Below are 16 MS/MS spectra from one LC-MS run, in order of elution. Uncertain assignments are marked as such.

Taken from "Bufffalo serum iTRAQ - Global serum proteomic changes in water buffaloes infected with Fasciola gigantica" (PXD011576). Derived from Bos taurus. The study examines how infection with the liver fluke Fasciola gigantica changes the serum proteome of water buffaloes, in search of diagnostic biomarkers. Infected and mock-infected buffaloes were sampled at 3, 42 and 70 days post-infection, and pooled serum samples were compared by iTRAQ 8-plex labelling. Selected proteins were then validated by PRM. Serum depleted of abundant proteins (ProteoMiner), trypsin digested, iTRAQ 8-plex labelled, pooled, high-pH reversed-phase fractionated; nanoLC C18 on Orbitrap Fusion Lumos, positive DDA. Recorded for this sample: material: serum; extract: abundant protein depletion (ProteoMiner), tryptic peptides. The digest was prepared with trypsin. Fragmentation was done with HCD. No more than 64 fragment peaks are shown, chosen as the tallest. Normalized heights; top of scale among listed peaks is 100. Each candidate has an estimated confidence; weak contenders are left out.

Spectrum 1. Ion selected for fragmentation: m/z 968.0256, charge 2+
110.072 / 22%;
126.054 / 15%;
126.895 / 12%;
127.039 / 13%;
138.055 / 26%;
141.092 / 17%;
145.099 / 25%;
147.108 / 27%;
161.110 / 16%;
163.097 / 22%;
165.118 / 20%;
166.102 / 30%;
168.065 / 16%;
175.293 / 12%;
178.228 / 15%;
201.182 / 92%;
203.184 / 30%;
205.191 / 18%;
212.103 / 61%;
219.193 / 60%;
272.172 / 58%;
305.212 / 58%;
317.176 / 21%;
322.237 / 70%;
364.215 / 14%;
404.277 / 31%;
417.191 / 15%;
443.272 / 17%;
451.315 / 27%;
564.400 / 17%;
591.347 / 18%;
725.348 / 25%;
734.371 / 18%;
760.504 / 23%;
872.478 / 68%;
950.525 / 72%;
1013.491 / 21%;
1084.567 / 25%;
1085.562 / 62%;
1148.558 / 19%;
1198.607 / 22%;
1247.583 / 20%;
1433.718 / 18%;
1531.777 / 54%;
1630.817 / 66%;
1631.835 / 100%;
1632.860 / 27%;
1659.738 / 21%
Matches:
1. (+304.21)-VFVSNPDGSPASK(+304.21) with a sodium ion in place of a proton (+21.982 Da) (unlocalised): 25%
Peak assignments:
ion	m/z
y1+ +K(+304.21)	451.315
y8+	1084.567
y9+ +N	1198.607
y12+ +FVS	1531.777
b1+ +(+304.21)-V	404.277
b7+	1085.562

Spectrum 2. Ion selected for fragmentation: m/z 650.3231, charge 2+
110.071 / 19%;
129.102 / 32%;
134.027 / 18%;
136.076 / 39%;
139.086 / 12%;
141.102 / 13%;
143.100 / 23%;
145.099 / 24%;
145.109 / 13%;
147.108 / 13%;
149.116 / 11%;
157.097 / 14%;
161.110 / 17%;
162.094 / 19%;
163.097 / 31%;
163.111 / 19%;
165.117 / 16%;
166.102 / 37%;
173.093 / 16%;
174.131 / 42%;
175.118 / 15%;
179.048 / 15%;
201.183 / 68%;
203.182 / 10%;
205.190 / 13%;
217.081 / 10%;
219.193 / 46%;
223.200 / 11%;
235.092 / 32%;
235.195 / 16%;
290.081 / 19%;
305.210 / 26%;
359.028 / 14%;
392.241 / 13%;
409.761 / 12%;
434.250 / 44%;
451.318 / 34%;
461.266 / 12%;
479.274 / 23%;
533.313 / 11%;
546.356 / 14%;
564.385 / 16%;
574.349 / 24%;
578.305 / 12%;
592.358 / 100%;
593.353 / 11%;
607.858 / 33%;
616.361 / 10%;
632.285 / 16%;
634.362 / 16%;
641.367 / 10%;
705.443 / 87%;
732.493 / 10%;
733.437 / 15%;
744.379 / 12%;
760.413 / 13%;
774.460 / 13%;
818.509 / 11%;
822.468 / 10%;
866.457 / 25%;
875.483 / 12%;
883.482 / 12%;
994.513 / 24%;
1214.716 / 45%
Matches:
1. [+304.2054]-SSLIC[+58.0055]QATD: 90%
Peak assignments:
ion	m/z
y2+ +TD	235.092
b1+ +[+304.2054]-S	392.241
b2+ +S	479.274
b3+ +L	592.358
b4+ +I	705.443
b5+ +C[+58.0055]	866.457
b6+ +Q	994.513
y2-H2O+	217.081
b2-H2O+	461.266
b3-H2O+	574.349
whole tag	305.210

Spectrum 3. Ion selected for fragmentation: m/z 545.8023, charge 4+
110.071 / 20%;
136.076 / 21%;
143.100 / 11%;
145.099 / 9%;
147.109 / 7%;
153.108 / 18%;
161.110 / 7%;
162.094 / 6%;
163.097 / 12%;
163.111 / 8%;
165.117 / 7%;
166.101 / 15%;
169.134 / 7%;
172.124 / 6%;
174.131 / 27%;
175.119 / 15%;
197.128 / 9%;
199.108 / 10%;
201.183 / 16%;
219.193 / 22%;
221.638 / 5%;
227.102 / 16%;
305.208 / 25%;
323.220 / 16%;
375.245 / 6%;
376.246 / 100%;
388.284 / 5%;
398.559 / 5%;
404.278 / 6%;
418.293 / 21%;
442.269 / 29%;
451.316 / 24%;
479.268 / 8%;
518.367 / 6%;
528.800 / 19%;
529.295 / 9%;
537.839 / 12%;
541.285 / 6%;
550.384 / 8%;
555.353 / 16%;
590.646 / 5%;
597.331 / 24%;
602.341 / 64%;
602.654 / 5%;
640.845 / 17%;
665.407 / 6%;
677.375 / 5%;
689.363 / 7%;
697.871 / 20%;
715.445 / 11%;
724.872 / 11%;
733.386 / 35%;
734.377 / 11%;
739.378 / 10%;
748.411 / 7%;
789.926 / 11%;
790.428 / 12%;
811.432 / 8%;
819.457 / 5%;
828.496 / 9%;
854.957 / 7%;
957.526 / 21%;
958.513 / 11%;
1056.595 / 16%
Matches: unassigned

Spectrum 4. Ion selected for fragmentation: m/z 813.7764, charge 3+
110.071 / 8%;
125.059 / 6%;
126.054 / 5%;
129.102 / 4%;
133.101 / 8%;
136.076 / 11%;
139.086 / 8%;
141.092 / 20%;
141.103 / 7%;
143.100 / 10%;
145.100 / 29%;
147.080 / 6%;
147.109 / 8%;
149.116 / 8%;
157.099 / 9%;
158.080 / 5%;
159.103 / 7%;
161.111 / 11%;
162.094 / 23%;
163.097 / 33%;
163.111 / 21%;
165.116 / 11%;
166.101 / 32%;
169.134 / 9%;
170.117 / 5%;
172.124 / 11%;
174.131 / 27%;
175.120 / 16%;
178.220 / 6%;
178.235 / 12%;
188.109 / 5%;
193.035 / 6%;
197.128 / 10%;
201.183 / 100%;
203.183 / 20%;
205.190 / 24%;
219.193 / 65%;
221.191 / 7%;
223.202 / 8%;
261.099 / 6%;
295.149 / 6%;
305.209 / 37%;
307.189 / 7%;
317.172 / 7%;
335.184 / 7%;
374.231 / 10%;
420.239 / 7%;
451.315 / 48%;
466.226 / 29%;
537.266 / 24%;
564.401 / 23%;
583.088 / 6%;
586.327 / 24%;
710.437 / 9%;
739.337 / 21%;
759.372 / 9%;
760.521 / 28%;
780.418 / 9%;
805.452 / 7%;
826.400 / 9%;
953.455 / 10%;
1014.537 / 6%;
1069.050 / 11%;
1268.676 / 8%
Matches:
1. [+304.2054]-C[+58.0055]AW[+15.9949]K[+304.2054]PC[+58.0055]SYPVIK[+304.2054]: 40%
Peak assignments:
ion	m/z
y1+ +K[+304.2054]	451.315
y2+ +I	564.401
y4+ +PV	760.521
b1+ +[+304.2054]-C[+58.0055]	466.226
b2+ +A	537.266
b3+ +W[+15.9949]	739.337
b4++ +K[+304.2054]	586.327
b5+ +P	1268.676
imm(Y)	136.076
whole tag	305.209

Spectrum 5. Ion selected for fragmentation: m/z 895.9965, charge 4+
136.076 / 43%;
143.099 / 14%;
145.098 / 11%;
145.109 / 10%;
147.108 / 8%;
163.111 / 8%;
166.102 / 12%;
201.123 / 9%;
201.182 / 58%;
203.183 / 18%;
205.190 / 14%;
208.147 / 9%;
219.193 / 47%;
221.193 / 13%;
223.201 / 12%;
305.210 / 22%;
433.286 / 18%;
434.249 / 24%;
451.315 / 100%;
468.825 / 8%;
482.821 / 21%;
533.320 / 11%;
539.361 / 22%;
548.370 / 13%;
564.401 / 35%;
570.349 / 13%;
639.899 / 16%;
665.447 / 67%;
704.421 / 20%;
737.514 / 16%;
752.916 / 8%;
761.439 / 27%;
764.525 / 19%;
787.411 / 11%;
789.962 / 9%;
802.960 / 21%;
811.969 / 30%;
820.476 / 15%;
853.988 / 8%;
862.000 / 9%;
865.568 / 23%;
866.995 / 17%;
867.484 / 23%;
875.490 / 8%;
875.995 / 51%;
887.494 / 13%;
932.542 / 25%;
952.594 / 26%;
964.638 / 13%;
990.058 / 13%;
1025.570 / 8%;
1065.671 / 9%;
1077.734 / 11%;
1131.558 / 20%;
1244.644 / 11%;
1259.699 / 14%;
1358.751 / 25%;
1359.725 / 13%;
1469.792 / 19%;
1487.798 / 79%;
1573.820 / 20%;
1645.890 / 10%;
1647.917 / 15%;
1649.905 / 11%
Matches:
1. (+304.21)-K(+304.21)QVLSNENTQLNSNN(+0.98)GYLSTVTIK(+304.21) selected as M+2: 45%
2. (+304.21)-K(+304.21)QVLSNENTQLN(+0.98)SNNGYLSTVTIK(+304.21) selected as M+2: 30%
3. (+304.21)-K(+304.21)QVLSNENTQLNSN(+0.98)NGYLSTVTIK(+304.21) selected as M+2: 10%
Peak assignments for the leading candidate:
ion	m/z
y1+ +K(+304.21)	451.315
y2+ +I	564.401
y3+ +T	665.447
y4+ +V	764.525
y6+ +ST	952.594
y7+ +L	1065.671
b1+ +(+304.21)-K(+304.21)	737.514
b2+ +Q	865.568
b2++	433.286
b3+ +V	964.638
b3++	482.821
b4+ +L	1077.734
b4++	539.361
b6++ +SN	639.899
b7++ +E	704.421
b8++ +N	761.439
b9++ +T	811.969
b10++ +Q	875.995
b11++ +L	932.542
b9-H2O++	802.960
b10-H2O++	866.995
b10-NH3++	867.484
int LS	201.123
imm(Y)	136.076
whole tag	305.210

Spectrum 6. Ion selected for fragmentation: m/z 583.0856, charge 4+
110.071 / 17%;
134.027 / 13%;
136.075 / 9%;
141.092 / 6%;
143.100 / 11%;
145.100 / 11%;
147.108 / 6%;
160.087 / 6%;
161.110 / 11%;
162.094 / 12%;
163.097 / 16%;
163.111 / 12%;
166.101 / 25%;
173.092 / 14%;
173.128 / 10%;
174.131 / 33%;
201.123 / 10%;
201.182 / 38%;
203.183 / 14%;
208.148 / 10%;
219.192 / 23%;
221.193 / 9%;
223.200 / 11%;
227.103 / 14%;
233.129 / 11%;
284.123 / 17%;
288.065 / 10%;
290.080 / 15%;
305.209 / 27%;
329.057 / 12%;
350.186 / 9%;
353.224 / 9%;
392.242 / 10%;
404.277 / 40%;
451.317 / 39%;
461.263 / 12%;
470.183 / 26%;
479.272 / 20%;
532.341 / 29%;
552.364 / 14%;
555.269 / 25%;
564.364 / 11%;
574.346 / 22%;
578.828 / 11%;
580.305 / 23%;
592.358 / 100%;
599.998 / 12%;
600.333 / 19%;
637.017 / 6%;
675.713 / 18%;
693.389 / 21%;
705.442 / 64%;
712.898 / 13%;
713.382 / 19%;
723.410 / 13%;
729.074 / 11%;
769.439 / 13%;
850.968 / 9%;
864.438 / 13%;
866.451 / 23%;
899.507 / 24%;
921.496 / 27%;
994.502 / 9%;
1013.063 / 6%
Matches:
1. (+304.21)-VQPYLDEFQK(+304.21)K(+304.21), carrying a sodium ion in place of a proton (+21.982 Da) at an undetermined site: 90%
Peak assignments:
ion	m/z
y1+ +K(+304.21)	451.317
y6++	712.898
y7++ +L	769.439
y8++ +Y	850.968
y9++ +P	899.507
y9+++	599.998
b1+ +(+304.21)-V	404.277
b2+ +Q	532.341
precursor-NH3++++	578.828
imm(Y)	136.075
whole tag	305.209
y9+++ iso1	600.333

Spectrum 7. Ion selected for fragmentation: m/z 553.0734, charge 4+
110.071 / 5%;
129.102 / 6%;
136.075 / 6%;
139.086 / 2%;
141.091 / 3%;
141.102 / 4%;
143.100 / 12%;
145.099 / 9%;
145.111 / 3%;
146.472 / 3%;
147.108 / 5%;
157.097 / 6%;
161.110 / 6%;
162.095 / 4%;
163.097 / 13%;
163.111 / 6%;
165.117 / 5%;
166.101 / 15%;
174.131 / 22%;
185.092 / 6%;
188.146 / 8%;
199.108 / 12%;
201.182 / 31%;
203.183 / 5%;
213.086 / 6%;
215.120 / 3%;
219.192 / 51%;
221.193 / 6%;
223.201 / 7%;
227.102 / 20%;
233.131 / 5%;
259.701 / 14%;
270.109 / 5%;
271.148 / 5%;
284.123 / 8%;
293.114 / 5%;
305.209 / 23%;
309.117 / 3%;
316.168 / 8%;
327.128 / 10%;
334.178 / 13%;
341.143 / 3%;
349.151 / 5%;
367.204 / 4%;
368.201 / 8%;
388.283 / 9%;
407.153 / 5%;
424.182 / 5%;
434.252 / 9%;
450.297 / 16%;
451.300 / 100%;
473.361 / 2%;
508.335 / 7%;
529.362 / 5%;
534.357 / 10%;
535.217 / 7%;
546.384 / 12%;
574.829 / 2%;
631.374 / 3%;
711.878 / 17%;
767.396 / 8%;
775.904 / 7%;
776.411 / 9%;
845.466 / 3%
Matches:
1. K[+304.2054]LLQC[+58.0055]LSRPEEVK[+304.2054]: 50%
Peak assignments:
ion	m/z
y8++	631.374
y9++ +C[+58.0055]	711.878
y10++ +Q	775.904
b2+ +K[+304.2054]L	546.384
b7++	574.829
y10-NH3++	767.396
b2-NH3+	529.362
whole tag	305.209
y10++ iso1	776.411

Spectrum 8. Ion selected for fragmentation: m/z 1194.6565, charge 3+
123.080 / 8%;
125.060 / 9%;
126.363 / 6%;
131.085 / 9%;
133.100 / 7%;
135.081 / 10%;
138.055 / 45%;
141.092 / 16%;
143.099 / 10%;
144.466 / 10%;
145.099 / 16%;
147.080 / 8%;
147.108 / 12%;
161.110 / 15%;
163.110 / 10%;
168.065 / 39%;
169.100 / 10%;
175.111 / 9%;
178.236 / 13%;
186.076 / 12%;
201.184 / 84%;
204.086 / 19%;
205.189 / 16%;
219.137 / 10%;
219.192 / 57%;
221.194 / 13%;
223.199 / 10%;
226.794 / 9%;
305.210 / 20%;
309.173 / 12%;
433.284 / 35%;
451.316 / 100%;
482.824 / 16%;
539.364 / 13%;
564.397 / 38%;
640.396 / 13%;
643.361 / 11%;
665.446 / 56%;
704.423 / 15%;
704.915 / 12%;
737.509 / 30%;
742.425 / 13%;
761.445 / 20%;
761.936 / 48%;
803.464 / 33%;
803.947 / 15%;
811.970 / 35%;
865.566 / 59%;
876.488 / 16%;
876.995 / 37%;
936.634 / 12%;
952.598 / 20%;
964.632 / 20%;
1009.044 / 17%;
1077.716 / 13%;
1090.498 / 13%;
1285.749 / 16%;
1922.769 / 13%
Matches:
1. (+304.21)-K(+304.21)NLLESMPTQ(+0.98)SEQEK(+304.21)EVNMK(+304.21) selected as M+1: 50%
2. (+304.21)-K(+304.21)NLLESMPTQSEQEK(+304.21)EVNMK(+304.21) selected as M+2: 5%
3. (+304.21)-K(+304.21)NLLESMPTQSEQEK(+304.21)EVN(+0.98)MK(+304.21) selected as M+1: 5%
4. (+304.21)-K(+304.21)NLLESMPTQSEQ(+0.98)EK(+304.21)EVNMK(+304.21) selected as M+1: 5%
A deamidated peptide is hard to tell from a heavier isotope of the unmodified one.
Peak assignments for the leading candidate:
ion	m/z
y1+ +K(+304.21)	451.316
b1+ +(+304.21)-K(+304.21)	737.509
b3+ +NL	964.632
b3++	482.824
b4+ +L	1077.716
b4++	539.364
b8++	761.445
b9++ +T	811.970
b10++ +Q(+0.98)	876.488
b9-NH3++	803.464
a3+	936.634
whole tag	305.210
b10++ iso1	876.995

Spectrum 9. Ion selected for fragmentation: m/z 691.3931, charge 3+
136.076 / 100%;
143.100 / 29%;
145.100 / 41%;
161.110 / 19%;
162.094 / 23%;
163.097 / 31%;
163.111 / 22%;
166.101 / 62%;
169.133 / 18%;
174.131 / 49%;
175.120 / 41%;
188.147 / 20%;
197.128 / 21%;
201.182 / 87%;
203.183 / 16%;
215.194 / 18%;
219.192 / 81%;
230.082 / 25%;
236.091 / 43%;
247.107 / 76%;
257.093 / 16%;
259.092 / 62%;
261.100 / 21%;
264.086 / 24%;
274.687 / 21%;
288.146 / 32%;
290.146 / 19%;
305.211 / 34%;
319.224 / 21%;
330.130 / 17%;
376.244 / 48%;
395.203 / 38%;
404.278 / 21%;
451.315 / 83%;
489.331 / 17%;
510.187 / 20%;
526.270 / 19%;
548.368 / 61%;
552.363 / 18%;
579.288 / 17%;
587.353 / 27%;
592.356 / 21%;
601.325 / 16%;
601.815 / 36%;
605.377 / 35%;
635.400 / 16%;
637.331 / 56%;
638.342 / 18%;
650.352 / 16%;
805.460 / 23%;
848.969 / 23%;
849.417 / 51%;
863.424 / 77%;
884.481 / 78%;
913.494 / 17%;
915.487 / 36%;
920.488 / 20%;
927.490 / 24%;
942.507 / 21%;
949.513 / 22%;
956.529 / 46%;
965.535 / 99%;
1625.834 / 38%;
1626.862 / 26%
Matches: unknown

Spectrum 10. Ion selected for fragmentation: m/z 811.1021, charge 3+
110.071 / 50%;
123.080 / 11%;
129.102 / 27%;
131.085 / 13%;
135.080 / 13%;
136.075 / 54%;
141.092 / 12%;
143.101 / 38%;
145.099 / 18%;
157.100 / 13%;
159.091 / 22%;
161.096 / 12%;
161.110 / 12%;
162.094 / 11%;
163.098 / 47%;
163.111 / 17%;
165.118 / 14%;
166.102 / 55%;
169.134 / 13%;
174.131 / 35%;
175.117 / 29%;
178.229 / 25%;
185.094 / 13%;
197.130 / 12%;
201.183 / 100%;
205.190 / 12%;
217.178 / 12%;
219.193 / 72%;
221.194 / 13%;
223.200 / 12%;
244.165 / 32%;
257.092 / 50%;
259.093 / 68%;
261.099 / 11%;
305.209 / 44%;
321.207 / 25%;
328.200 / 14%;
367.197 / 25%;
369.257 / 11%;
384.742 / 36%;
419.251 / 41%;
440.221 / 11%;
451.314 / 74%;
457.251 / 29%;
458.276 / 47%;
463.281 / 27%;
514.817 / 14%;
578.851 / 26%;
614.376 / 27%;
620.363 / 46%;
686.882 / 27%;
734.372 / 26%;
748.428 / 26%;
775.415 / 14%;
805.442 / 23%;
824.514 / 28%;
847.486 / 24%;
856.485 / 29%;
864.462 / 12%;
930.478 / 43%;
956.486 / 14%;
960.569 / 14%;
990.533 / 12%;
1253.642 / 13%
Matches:
1. (+304.21)-RGHLFLQTDQPVYNPGQR selected as M+1: 98%
Modifications: an iTRAQ 8-plex tag on the N-terminus
Molecular formula: C101[13C]7H168N33[15N]O30
Calculated monoisotopic mass: 2429.2871 Da
Peak assignments:
ion	m/z
y1+ +R	175.117
y4+ +PGQ	457.251
y8+	930.478
b3++ +(+304.21)-RGH	328.200
b4++ +L	384.742
b5++ +F	458.276
b6++ +L	514.817
b7++ +Q	578.851
b9++ +TD	686.882
y4-NH3+	440.221
b8-H2O++	620.363
imm(H)	110.071
imm(Y)	136.075
whole tag	305.209

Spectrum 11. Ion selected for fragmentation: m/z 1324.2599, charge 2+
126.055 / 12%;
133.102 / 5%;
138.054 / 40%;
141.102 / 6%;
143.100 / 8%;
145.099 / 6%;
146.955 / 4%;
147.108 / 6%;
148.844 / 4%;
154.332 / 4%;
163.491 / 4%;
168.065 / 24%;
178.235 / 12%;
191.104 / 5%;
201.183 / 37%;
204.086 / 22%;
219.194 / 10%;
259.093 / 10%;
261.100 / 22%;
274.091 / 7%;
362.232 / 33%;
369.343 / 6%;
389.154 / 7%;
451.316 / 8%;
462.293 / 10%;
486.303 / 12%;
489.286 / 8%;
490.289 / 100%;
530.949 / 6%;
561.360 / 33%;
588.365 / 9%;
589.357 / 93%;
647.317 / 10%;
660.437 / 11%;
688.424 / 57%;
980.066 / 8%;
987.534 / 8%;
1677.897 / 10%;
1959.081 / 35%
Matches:
1. [+304.2054]-GQVVPALK[+304.2054]EEQLVC[+58.0055]PITR selected as M+1: 90%
Peak assignments:
ion	m/z
y4+	486.303
y5+ +C[+58.0055]	647.317
y8+ +QLV	987.534
y11+ +K[+304.2054]EE	1677.897
y14+ +PAL	1959.081
b1+ +[+304.2054]-G	362.232
b2+ +Q	490.289
b3+ +V	589.357
b4+ +V	688.424
a2+	462.293
a3+	561.360
int EE	259.093

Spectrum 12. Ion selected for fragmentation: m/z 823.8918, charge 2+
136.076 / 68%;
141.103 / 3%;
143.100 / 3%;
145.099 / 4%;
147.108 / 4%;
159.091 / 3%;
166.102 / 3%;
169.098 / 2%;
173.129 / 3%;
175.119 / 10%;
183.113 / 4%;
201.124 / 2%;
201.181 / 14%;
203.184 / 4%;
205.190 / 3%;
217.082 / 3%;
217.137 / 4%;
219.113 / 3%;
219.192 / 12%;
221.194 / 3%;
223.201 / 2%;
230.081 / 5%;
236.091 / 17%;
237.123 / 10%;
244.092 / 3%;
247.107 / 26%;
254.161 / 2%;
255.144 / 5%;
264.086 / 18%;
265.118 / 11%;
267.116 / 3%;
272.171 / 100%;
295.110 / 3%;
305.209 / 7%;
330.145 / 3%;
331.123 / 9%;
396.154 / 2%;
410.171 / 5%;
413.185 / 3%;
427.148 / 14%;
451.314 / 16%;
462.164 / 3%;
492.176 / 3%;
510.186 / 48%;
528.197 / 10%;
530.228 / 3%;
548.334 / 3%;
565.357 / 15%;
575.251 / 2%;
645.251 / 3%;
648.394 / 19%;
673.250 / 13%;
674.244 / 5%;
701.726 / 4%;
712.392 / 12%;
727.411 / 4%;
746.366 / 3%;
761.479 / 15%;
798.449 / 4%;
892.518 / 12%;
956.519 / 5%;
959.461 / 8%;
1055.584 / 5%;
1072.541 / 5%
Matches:
1. ISENMLC[+58.0055]AGILGDPR: 75%
Peak assignments:
ion	m/z
y1+ +R	175.119
y2+ +P	272.171
y7+	727.411
y8+ +A	798.449
y9+ +C[+58.0055]	959.461
y10+ +L	1072.541
b2+ +IS	201.124
b5+ +ENM	575.251
y2-H2O+	254.161
y2-NH3+	255.144
b2-H2O+	183.113
a2+	173.129
int SEN	331.123
int SENM	462.164

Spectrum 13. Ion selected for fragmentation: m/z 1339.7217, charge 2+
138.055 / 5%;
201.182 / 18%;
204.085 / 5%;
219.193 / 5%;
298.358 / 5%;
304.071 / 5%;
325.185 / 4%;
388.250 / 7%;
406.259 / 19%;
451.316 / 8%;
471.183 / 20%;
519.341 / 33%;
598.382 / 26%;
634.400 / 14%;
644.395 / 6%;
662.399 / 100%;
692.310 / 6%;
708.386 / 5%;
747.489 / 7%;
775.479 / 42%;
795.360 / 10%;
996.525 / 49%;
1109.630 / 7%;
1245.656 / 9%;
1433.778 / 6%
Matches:
1. (+304.21)-TLE(+14.02)IPGNSDPNIIPEGDFK(+304.21): 90%
Modifications: an iTRAQ 8-plex tag on the N-terminus, methylation on E3 and an iTRAQ 8-plex tag on K19
Molecular formula: C106[13C]14H192N28[15N]2O38
Calculated monoisotopic mass: 2677.4424 Da
Peak assignments:
ion	m/z
y1+ +K(+304.21)	451.316
y2+ +F	598.382
y6+	996.525
y10+	1433.778
b1+ +(+304.21)-T	406.259
b2+ +L	519.341
b3+ +E(+14.02)	662.399
b4+ +I	775.479
b9+	1245.656
y10-H2O++	708.386
b3-H2O+	644.395
a3+	634.400
a4+	747.489
int PNI	325.185
int PGNSD	471.183

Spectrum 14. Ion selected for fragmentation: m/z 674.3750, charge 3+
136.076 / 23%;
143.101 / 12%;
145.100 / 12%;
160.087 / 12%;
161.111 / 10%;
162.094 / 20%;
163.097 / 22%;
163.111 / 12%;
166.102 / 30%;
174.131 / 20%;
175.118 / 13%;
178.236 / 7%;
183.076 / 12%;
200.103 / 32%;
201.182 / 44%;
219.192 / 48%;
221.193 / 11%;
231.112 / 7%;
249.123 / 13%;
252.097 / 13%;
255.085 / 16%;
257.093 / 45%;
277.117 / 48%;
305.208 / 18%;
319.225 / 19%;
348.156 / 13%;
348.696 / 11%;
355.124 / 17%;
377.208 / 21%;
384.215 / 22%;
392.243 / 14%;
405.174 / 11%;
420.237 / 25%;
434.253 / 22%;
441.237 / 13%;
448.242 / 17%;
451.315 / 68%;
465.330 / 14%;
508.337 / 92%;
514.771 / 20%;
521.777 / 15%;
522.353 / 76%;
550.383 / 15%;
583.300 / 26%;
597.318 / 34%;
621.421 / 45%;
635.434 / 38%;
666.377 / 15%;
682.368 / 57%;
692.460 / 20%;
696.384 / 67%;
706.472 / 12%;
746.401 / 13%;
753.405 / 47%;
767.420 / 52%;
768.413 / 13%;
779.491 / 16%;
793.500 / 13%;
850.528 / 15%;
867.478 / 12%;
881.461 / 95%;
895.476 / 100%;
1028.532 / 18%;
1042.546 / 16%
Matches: unidentified

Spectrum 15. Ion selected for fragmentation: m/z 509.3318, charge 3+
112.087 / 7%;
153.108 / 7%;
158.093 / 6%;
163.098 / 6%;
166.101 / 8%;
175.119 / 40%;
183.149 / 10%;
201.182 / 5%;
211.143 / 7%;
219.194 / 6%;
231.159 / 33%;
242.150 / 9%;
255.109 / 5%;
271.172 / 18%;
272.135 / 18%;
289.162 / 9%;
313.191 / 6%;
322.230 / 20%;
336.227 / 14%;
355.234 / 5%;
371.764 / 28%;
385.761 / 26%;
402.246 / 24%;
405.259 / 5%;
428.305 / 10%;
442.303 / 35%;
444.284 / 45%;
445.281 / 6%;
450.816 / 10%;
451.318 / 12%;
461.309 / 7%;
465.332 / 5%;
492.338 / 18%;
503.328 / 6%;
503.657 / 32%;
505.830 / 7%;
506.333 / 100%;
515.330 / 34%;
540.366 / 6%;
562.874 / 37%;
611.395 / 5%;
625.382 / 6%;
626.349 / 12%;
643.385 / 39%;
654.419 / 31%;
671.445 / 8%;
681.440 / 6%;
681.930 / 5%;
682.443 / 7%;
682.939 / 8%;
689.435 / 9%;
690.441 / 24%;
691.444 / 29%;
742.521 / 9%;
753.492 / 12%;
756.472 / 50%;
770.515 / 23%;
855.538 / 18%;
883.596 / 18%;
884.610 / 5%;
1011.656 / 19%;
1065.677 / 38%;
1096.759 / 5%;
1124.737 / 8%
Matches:
1. (+304.21)-VLRPLR(+14.02)AINR: 75%
Peak assignments:
ion	m/z
y1+ +R	175.119
y2+ +N	289.162
y3+ +I	402.246
y5+ +R(+14.02)A	643.385
y6+ +L	756.472
b4+	770.515
b4++	385.761
b5+ +L	883.596
b5++	442.303
b7+ +R(+14.02)A	1124.737
b7++	562.874
y1-NH3+	158.093
y2-NH3+	272.135
b4-NH3+	753.492
a4+	742.521
a7+	1096.759
precursor-H2O+++	503.328
precursor-NH3+++	503.657
imm(R-NH3)	112.087

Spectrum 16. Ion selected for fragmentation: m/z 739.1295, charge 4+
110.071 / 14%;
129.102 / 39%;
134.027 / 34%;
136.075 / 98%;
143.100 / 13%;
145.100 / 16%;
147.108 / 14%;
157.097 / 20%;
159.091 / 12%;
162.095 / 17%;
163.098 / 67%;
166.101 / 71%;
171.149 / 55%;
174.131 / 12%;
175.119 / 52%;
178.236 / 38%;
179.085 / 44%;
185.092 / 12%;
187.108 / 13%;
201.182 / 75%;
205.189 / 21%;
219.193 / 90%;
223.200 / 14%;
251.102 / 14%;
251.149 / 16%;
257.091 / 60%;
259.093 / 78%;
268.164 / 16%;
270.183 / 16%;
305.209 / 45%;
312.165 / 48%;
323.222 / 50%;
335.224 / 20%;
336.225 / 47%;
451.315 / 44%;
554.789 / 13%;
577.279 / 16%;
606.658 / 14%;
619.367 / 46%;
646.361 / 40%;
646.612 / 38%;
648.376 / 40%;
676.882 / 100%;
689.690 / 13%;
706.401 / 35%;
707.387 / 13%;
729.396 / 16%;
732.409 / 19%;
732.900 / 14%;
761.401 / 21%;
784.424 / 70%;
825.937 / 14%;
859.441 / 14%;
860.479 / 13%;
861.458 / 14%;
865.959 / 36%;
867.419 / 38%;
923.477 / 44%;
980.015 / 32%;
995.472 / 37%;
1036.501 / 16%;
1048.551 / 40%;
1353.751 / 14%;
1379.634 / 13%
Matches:
1. K[+304.2054]ADSC[+58.0055]QLDYSQGPC[+58.0055]LGLFK[+304.2054]R: 90%
Peak assignments:
ion	m/z
y1+ +R	175.119
y8++	648.376
y9++ +G	676.882
y11++ +SQ	784.424
y12++ +Y	865.959
y13++ +D	923.477
y14++ +L	980.015
b3+ +K[+304.2054]AD	619.367
b4+ +S	706.401
b5+ +C[+58.0055]	867.419
b6+ +Q	995.472
b7++ +L	554.789
y10-NH3++	732.409
imm(Y)	136.075
whole tag	305.209